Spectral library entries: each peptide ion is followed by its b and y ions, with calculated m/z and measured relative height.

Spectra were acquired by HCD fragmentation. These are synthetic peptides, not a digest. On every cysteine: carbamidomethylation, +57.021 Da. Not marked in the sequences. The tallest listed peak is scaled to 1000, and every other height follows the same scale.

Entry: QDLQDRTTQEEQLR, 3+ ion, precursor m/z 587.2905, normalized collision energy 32
<pre>
175.1190 150 y_1+
244.0928 170 b_2+
288.2030 70 y_2+
357.1768 130 b_3+
416.2616 200 y_3+
545.3042 310 y_4+
580.8046 430 y_9++
638.3180 870 y_10++
674.3468 540 y_5+
702.3473 1000 y_11++
758.8893 960 y_12++
802.4053 310 y_6+
816.4028 550 y_13++
903.4531 90 y_7+
1004.5007 50 y_8+
</pre>

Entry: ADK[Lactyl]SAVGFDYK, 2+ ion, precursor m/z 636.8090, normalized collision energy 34
<pre>
147.1128 355 y_1+
187.0713 144 b_2+
310.1761 690 y_2+
387.1874 470 b_3+
425.2031 242 y_3+
474.2195 90 b_4+
482.2245 26 b_9++
543.7769 41 y_9++
545.2566 55 b_5+
572.2715 126 y_4+
629.2930 803 y_5+
644.3250 50 b_6+
728.3614 441 y_6+
799.3985 515 y_7+
886.4305 1000 y_8+
1086.5466 110 y_9+
</pre>

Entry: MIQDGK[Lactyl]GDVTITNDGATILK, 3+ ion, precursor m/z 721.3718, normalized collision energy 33
<pre>
147.1128 240 y_1+
187.1441 208 y_3++
260.1969 195 y_2+
373.2809 93 y_3+
474.3286 176 y_4+
602.3872 253 y_6+
717.4141 188 y_7+
831.4570 375 y_8+
932.5048 1000 y_9+
1045.5887 322 y_10+
1146.6365 447 y_11+
1245.7048 91 y_12+
1360.7318 88 y_13+
1417.7533 167 y_14+
</pre>

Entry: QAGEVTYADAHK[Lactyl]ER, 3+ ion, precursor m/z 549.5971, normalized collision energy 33
<pre>
175.1190 206 y_1+
200.1030 111 b_2+
257.1244 14 b_3+
304.1616 173 y_2+
321.1719 385 y_4++
356.6905 431 y_5++
386.1670 19 b_4+
414.2039 224 y_6++
449.7225 482 y_7++
485.2354 10 b_5+
504.2776 558 y_3+
531.2542 646 y_8++
581.7780 859 y_9++
586.2831 8 b_6+
631.3122 291 y_10++
641.3365 616 y_4+
695.8335 32 y_11++
712.3737 584 y_5+
724.3442 162 y_12++
736.8362 9 b_13++
749.3464 17 b_7+
759.8628 40 y_13++
827.4006 812 y_6+
898.4377 1000 y_7+
1006.4476 6 b_10+
1061.5011 491 y_8+
1143.5065 9 b_11+
1162.5487 312 y_9+
1261.6172 38 y_10+
</pre>

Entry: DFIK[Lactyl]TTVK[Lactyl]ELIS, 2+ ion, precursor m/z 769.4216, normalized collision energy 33
<pre>
219.1339 702 y_2+
263.1026 1000 b_2+
332.2180 25 y_3+
376.1867 413 b_3+
539.2950 130 b_8++
576.3028 685 b_4+
677.3505 373 b_5+
778.3981 126 b_6+
877.4666 356 b_7+
1077.5826 281 b_8+
1206.6252 219 b_9+
</pre>

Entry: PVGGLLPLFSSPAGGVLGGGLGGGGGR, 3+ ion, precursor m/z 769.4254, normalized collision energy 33
<pre>
175.1190 183 y_1+
197.1284 138 b_2+
289.1619 78 y_3+
311.1714 70 b_4+
346.1833 54 y_4+
403.2048 76 y_5+
424.2554 232 b_5+
429.2330 55 y_11++
460.2263 339 y_6+
537.3395 489 b_6+
619.8336 107 y_16++
630.3318 100 y_8+
634.3923 67 b_7+
687.3533 309 y_9+
744.3748 1000 y_10+
747.4763 167 b_8+
857.4588 540 y_11+
894.5447 88 b_9+
956.5272 295 y_12+
1013.5486 104 y_13+
1068.6088 97 b_11+
1070.5702 133 y_14+
1141.6073 107 y_15+
1238.6600 184 y_16+
1350.7416 141 b_15+
1449.8101 97 b_16+
</pre>

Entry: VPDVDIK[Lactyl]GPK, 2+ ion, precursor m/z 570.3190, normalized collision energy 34
<pre>
147.1128 98 y_1+
197.1284 69 b_2+
244.1656 58 y_2+
301.1870 259 y_3+
312.1554 140 b_3+
501.3031 177 y_4+
520.7848 1000 y_9++
526.2507 16 b_5+
614.3872 160 y_5+
729.4141 394 y_6+
828.4825 408 y_7+
943.5095 822 y_8+
1040.5623 312 y_9+
</pre>